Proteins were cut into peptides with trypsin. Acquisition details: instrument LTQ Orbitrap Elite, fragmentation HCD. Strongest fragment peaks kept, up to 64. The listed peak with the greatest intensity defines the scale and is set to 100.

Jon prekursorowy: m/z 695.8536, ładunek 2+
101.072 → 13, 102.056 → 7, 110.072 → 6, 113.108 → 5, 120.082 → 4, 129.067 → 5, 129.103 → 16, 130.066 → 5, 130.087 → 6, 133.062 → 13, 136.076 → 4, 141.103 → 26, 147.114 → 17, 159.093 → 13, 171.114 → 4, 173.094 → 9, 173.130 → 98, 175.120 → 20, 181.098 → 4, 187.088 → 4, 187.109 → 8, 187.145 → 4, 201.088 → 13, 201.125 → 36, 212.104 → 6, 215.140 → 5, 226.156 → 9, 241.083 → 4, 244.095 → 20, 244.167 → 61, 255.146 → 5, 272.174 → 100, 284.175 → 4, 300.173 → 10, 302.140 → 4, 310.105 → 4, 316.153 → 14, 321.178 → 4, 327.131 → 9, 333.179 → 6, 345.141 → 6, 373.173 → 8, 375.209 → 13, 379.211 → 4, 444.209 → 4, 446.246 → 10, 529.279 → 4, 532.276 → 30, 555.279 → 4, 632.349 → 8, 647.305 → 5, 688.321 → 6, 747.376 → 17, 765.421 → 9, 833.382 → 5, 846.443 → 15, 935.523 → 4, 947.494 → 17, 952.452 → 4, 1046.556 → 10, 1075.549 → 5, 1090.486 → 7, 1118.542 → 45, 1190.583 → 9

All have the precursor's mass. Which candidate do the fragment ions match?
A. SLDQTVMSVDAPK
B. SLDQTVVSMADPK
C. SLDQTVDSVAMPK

C fits best. Matching b and y ions: 10 for A, 10 for B and 13 for C.

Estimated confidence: 99%
Marked peaks:
mz,ion
101.072,imm(Q)
129.103,y1-H2O
130.087,y1-NH3
147.114,y1
173.130,a2
201.125,b2
226.156,y2-H2O
244.167,y2
316.153,b3
327.131,int(DQT-H2O)
345.141,int(DQT)
373.173,int(DSVA)
375.209,y3
444.209,b4
446.246,y4
529.279,y10-H2O(2+)
632.349,y6
747.376,y7
846.443,y8
947.494,y9
1075.549,y10
1190.583,y11
Probably mixed in: IWEQWDPNSSK, charge 2, m/z 695.33; its peaks: b2 300.173, y3 321.178, y5 532.276, y6 647.305, y7 833.382, y9 1090.486